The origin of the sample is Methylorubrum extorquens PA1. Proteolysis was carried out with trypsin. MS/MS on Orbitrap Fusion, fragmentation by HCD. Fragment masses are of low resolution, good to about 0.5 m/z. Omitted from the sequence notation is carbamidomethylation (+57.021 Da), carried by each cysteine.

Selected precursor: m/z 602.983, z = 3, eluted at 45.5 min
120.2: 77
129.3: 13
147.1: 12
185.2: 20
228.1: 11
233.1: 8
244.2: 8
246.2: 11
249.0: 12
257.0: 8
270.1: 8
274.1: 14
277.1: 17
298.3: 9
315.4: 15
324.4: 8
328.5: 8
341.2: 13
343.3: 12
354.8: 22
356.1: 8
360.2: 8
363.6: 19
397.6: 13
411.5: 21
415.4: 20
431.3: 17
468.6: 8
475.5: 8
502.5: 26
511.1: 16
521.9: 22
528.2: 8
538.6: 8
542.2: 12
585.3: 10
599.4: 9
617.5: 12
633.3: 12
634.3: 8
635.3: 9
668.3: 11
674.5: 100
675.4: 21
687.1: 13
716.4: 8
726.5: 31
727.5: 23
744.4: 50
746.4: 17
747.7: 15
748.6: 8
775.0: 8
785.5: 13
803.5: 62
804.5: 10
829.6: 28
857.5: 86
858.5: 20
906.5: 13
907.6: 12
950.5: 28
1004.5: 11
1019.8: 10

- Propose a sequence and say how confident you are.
  1. NLRGTTTLFEGDAANVK - 99%

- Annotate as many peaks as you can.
  120.2 = imm(F) | 129.3 = y(1)-18 | 147.1 = y(1) | 228.1 = b(2) or y(2)-18 | 246.2 = y(2) | 343.3 = y(3)-17 | 360.2 = y(3) | 431.3 = y(4) | 502.5 = y(5) | 542.2 = b(5) | 599.4 = y(6)-18 | 617.5 = y(6) | 633.3 = y(12)^2+ | 674.5 = y(7) | 675.4 = y(7) isotope | 726.5 = b(7)-18 | 744.4 = b(7) | 803.5 = y(8) | 804.5 = y(8) isotope | 857.5 = b(8) | 858.5 = b(8) isotope | 950.5 = y(9) | 1004.5 = b(9)

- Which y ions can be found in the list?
  y1, y2, y3, y4, y5, y6, y7, y8, y9 and y12.

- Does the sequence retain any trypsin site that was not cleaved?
  Yes, 1; the enzyme did not cut after R3.